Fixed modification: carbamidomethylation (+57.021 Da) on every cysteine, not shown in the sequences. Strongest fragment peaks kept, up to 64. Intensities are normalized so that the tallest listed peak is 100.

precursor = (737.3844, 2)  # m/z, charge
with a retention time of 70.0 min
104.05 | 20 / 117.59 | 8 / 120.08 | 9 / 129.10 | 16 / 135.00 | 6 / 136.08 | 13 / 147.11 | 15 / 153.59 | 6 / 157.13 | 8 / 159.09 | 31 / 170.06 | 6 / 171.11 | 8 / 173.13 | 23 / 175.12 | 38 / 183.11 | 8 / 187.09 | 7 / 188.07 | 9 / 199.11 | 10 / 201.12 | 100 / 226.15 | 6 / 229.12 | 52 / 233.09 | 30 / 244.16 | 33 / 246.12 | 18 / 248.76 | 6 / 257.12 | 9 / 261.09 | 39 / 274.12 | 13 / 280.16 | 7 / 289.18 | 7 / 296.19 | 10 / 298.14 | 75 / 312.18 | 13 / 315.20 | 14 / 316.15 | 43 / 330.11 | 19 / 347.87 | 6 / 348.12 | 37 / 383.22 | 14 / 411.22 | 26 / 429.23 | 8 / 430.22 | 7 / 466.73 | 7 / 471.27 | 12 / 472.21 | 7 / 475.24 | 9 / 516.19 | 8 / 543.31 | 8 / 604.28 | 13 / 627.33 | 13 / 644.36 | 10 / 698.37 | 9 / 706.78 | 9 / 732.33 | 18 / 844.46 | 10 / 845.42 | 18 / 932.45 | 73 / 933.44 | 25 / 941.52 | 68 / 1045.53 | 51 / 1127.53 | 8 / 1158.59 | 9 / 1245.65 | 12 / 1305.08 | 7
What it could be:
  DLSILSLQEYHR [99%]
Modified residues: none; Chemical formula: C65H104N18O21; Calculated monoisotopic mass: 1472.7623 Da; Mass error: -5.5 ppm; Bond coverage: 10 of 11; Protein: Carbamoyl phosphate synthase large chain (carB, A0A0K2GFT3); Location: 1071-1082; Organism: Nitrospira moscoviensis; Measured neutral mass: 1472.754 Da; Order not shown by the fragments: D1-L2
Marked peaks:
104.05 | 20 = n/a / 117.59 | 8 = n/a / 120.08 | 9 = n/a / 129.10 | 16 = n/a / 135.00 | 6 = n/a / 136.08 | 13 = imm. Y / 147.11 | 15 = n/a / 153.59 | 6 = n/a / 157.13 | 8 = n/a / 159.09 | 31 = n/a / 170.06 | 6 = n/a / 171.11 | 8 = n/a / 173.13 | 23 = n/a / 175.12 | 38 = y1 / 183.11 | 8 = n/a / 187.09 | 7 = n/a / 188.07 | 9 = n/a / 199.11 | 10 = n/a / 201.12 | 100 = a2 / 226.15 | 6 = n/a / 229.12 | 52 = b2 / 233.09 | 30 = n/a / 244.16 | 33 = n/a / 246.12 | 18 = n/a / 248.76 | 6 = n/a / 257.12 | 9 = n/a / 261.09 | 39 = n/a / 274.12 | 13 = n/a / 280.16 | 7 = n/a / 289.18 | 7 = n/a / 296.19 | 10 = n/a / 298.14 | 75 = b3-H2O / 312.18 | 13 = y2 / 315.20 | 14 = n/a / 316.15 | 43 = b3 / 330.11 | 19 = n/a / 347.87 | 6 = n/a / 348.12 | 37 = n/a / 383.22 | 14 = n/a / 411.22 | 26 = b4-H2O / 429.23 | 8 = b4 / 430.22 | 7 = n/a / 466.73 | 7 = y7++ / 471.27 | 12 = n/a / 472.21 | 7 = n/a / 475.24 | 9 = y3 / 516.19 | 8 = n/a / 543.31 | 8 = n/a / 604.28 | 13 = y4 / 627.33 | 13 = n/a / 644.36 | 10 = n/a / 698.37 | 9 = n/a / 706.78 | 9 = n/a / 732.33 | 18 = y5 / 844.46 | 10 = n/a / 845.42 | 18 = y6 / 932.45 | 73 = y7 / 933.44 | 25 = n/a / 941.52 | 68 = n/a / 1045.53 | 51 = y8 / 1127.53 | 8 = n/a / 1158.59 | 9 = n/a / 1245.65 | 12 = y10 / 1305.08 | 7 = n/a
Likely interfering peptide: MESWPTVTLDAPK (2+), giving 147.11 [y1]; 244.16 [y2]; 261.09 [b2]; 315.20 [y3]; 348.12 [b3]; 430.22 [y4]; 543.31 [y5]; 644.36 [y6]; 941.52 [y9]

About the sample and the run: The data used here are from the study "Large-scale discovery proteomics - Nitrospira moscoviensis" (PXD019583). The material is from Nitrospira moscoviensis. Sample conditions: run type: fraction series; strain: M-1; genome: NZ_CP011801.1; material: cells; medium: NOB mineral salts medium with nitrite; setting: membrane bioreactor, steady state; extract: soluble protein fraction, high pH reversed-phase fractionated; fraction: high pH fraction 5. Digested with trypsin. Acquisition instrument: Q Exactive.